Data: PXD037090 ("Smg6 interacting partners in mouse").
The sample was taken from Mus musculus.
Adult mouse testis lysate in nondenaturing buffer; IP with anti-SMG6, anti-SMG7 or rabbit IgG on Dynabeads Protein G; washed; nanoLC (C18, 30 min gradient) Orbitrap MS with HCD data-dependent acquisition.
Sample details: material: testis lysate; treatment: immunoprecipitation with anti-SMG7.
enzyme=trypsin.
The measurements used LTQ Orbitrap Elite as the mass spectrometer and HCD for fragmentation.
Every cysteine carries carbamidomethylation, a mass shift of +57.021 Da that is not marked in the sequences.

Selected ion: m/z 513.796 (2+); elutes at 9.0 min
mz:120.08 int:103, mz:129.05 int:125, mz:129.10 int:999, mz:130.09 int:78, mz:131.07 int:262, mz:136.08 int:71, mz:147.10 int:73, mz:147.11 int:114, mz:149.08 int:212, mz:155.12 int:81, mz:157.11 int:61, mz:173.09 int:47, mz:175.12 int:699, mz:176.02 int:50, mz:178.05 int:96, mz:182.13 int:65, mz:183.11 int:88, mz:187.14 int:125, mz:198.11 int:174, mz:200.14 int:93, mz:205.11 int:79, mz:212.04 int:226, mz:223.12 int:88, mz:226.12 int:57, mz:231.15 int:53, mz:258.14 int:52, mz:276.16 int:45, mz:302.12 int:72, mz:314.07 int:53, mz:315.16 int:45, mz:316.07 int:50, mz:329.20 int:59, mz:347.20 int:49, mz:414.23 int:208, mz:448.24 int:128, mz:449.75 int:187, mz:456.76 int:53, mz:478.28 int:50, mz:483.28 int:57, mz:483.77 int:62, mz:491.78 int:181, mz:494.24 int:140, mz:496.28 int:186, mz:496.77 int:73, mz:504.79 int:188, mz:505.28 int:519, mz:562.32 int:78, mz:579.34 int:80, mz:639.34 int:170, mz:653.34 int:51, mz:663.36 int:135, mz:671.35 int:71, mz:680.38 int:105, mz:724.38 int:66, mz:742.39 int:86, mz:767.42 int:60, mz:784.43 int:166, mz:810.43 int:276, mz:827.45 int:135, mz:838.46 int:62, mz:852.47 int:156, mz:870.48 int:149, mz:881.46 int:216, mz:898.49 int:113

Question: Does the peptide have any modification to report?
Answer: No modification to report.

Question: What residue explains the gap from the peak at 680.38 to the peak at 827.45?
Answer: The gap comes to 147.07. The residue that fits is phenylalanine (F), residue mass 147.07.

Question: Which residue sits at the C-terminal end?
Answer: Arginine (R)

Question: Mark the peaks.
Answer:
ion	m/z
y1	175.12
y3	478.28
y4	579.34
y5	680.38
y6	827.45
y6^2	414.23
y7	898.49
y7^2	449.75
b2	200.14
b7	852.47
y1-H2O	157.11
y5-NH3	663.36
y6-NH3	810.43
y7-NH3	881.46
b2-H2O	182.13
b2-NH3	183.11
b3-H2O	329.20
prec-H2O^2	504.79
prec-NH3^2	505.28
immonium F	120.08

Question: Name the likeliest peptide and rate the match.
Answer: KAFTTFRR
Confidence in the match: near certain, 99%

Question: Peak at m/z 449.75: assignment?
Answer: m/z 449.75, ion y7^2, the last 7 residues (AFTTFRR), charge 2+.